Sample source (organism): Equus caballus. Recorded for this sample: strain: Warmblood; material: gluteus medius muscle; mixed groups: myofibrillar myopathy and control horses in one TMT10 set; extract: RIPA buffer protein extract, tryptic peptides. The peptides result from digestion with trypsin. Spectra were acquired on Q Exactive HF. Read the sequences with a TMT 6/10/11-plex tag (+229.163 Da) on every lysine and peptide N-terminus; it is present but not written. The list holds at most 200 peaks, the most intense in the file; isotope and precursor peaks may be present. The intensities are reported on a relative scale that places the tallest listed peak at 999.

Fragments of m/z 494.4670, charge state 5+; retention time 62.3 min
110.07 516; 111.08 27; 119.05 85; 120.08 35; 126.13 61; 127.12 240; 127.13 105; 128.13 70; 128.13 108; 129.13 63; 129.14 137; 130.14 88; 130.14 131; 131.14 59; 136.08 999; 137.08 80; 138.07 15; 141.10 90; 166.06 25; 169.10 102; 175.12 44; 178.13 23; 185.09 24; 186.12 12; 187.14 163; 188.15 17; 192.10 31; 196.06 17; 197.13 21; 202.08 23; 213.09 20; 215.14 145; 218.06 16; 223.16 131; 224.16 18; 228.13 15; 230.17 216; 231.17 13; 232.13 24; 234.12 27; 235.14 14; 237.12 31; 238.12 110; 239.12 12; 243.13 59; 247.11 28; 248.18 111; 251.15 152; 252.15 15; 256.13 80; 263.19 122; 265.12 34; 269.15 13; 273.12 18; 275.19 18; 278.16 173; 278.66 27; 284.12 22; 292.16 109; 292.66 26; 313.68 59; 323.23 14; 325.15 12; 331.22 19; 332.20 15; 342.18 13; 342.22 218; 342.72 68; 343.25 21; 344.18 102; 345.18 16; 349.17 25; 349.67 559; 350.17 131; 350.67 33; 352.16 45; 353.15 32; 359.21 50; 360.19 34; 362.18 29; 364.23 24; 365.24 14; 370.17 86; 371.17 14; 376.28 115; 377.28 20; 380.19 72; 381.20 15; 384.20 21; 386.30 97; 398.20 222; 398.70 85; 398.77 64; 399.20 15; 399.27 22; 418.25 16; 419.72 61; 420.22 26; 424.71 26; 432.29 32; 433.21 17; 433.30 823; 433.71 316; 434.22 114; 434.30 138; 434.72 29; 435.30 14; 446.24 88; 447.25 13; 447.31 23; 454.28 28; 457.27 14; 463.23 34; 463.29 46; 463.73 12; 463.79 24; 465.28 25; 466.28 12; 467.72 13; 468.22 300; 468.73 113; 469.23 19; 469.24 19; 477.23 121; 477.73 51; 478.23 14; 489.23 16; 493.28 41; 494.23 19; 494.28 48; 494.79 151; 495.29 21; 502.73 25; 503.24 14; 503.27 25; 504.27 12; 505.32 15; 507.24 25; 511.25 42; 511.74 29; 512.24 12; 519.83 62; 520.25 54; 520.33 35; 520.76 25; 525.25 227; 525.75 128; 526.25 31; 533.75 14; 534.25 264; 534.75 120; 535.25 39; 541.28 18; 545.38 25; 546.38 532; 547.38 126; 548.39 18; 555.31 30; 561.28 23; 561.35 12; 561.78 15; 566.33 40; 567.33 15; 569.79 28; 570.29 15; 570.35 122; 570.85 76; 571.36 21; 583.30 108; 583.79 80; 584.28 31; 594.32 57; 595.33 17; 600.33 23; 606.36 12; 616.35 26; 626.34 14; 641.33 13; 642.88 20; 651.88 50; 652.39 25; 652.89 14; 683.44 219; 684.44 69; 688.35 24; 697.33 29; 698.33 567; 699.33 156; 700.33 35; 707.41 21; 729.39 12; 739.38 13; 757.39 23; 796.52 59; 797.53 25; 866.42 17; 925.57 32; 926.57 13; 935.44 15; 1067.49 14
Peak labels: {"376.28": "y1 +K", "433.30": "y2 +G", "546.38": "y3 +I", "683.44": "y4 +H", "342.22": "y4++", "796.52": "y5 +L", "398.77": "y5++", "925.57": "y6 +E", "463.29": "y6++", "519.83": "y7++ +L", "570.35": "y8++ +T", "651.88": "y9++ +Y", "359.21": "b1 +E", "446.24": "b2 +S", "583.30": "b3 +H", "292.16": "b3++", "698.33": "b4 +D", "349.67": "b4++", "398.20": "b5++ +P", "866.42": "b6 +A", "433.71": "b6++", "477.23": "b7++ +S", "1067.49": "b8 +N", "534.25": "b8++", "583.79": "b9++ +V", "454.28": "y6-H2O++", "561.35": "y8-H2O++", "642.88": "y9-H2O++", "424.71": "b6-H2O++", "935.44": "b7-H2O", "468.22": "b7-H2O++", "525.25": "b8-H2O++", "331.22": "a1", "418.25": "a2", "555.31": "a3", "141.10": "PA-CO internal", "169.10": "PA internal", "185.09": "DP-CO internal", "187.14": "TL-CO internal", "197.13": "TL-H2O internal", "202.08": "SN internal", "213.09": "DP internal", "215.14": "TL internal", "223.16": "LH-CO internal", "237.12": "YT-CO internal", "238.12": "PAS-H2O internal", "243.13": "LE internal", "247.11": "YT-H2O internal", "251.15": "LH internal", "256.13": "PAS internal", "265.12": "YT internal", "273.12": "ASN internal", "284.12": "DPA internal", "344.18": "TLE internal", "362.18": "ELH-H2O internal", "364.23": "LHI internal", "370.17": "PASN internal", "380.19": "ELH internal", "457.27": "TLEL internal", "469.24": "PASNV internal", "478.23": "NVYT internal", "493.28": "LELH internal", "507.24": "YTLE internal", "110.07": "immonium H", "136.08": "immonium Y", "230.17": "intact tag", "126.13": "tag reporter", "127.12": "tag reporter", "127.13": "tag reporter", "128.13": "tag reporter", "128.13": "tag reporter", "129.13": "tag reporter", "129.14": "tag reporter", "130.14": "tag reporter", "130.14": "tag reporter", "131.14": "tag reporter", "111.08": "immonium H M+1", "137.08": "immonium Y M+1", "188.15": "TL-CO internal M+1", "224.16": "LH-CO internal M+1", "231.17": "intact tag M+1", "239.12": "PAS-H2O internal M+1", "252.15": "LH internal M+1", "292.66": "b3++ M+1", "342.72": "y4++ M+1", "345.18": "TLE internal M+1", "350.17": "b4++ M+1", "350.67": "b4++ M+2", "371.17": "PASN internal M+1", "377.28": "y1 M+1", "381.20": "ELH internal M+1", "398.70": "b5++ M+1", "399.20": "b5++ M+2", "399.27": "y5++ M+1", "434.22": "b6++ M+1", "434.30": "y2 M+1", "434.72": "b6++ M+2", "435.30": "y2 M+2", "447.25": "b2 M+1", "463.79": "y6++ M+1", "468.73": "b7-H2O++ M+1", "469.23": "b7-H2O++ M+2", "477.73": "b7++ M+1", "520.33": "y7++ M+1", "525.75": "b8-H2O++ M+1", "526.25": "b8-H2O++ M+2", "534.75": "b8++ M+1", "535.25": "b8++ M+2", "547.38": "y3 M+1", "548.39": "y3 M+2", "570.85": "y8++ M+1", "571.36": "y8++ M+2", "584.28": "b9++ M+1", "652.39": "y9++ M+1", "652.89": "y9++ M+2", "684.44": "y4 M+1", "699.33": "b4 M+1", "700.33": "b4 M+2", "797.53": "y5 M+1", "926.57": "y6 M+1"}
Plausible peptides:
1. ESHDPASNVYTLELHIGK: 99%
Modified residues: only the fixed ones
Molecular formula: C104[13C]8H176N26[15N]2O34
Matched intensity: 83%
Backbone bonds with an ion: 17 of 17
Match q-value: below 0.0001
From protein: Myosin-binding protein C, fast-type (MYBPC2, A0A3Q2KR66)
Protein positions: 177-194
Species: Equus caballus